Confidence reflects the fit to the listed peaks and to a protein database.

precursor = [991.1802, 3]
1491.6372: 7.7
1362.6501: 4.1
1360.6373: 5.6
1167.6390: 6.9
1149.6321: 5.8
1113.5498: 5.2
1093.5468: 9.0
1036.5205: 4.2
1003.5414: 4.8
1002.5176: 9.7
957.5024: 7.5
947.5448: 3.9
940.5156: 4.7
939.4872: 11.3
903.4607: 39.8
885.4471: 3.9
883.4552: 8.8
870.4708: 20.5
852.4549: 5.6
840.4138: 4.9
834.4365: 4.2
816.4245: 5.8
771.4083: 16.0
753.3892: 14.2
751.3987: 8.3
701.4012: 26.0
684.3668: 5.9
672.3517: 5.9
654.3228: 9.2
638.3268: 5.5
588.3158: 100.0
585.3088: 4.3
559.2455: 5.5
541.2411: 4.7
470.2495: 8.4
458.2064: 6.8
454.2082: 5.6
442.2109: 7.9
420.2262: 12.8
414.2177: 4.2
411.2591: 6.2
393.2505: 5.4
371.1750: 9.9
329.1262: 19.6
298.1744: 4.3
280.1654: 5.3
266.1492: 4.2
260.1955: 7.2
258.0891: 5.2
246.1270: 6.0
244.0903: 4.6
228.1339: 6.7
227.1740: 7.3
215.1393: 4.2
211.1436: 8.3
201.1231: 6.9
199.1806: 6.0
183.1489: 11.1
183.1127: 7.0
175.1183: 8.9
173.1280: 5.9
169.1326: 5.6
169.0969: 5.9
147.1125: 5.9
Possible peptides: {"SPC(+57.02)LTLVVSPLLSLMDDQVSDLPAC(+57.02)LK": "98%"}
Molecular formula: C129H219N31O42S3
Precursor mass error: +2.4 ppm
Protein's organism: Cricetulus griseus
Ion assignments:
147.1125 → y(1)
260.1955 → y(2)
420.2262 → y(3)
588.3158 → y(5)
701.4012 → y(6)
816.4245 → y(7)
903.4607 → y(8)
1002.5176 → y(9)
1360.6373 → y(12)
458.2064 → b(4)
559.2455 → b(5)
771.4083 → b(7)
870.4708 → b(8)
957.5024 → b(9)
1167.6390 → b(11)
684.3668 → y(6)-NH3
885.4471 → y(8)-H2O
1113.5498 → y(10)-NH3
541.2411 → b(5)-H2O
654.3228 → b(6)-H2O
753.3892 → b(7)-H2O
852.4549 → b(8)-H2O
939.4872 → b(9)-H2O
1149.6321 → b(11)-H2O
169.0969 → internal PA
173.1280 → internal LS-CO
183.1127 → internal LS-H2O
183.1489 → internal PL-CO
199.1806 → internal LL-CO
201.1231 → internal LS
211.1436 → internal PL
215.1393 → internal LT
227.1740 → internal LL
228.1339 → internal QV
244.0903 → internal DQ
258.0891 → internal PC(+57.02)
280.1654 → internal SPL-H2O
298.1744 → internal SPL
329.1262 → internal PAC(+57.02)
371.1750 → internal PC(+57.02)L
411.2591 → internal SPLL
442.2109 → internal LPAC(+57.02)
585.3088 → internal PC(+57.02)LTL

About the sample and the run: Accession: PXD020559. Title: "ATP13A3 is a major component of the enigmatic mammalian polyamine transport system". Sampled organism(s): Cricetulus griseus. Recorded for this sample: strain: CHO cells; material: cells; extract: membrane fraction. Proteins were cut into peptides with trypsin. Mass spectrometer used: Q Exactive HF. The software merged each recognised isotope cluster into one peak at charge 1.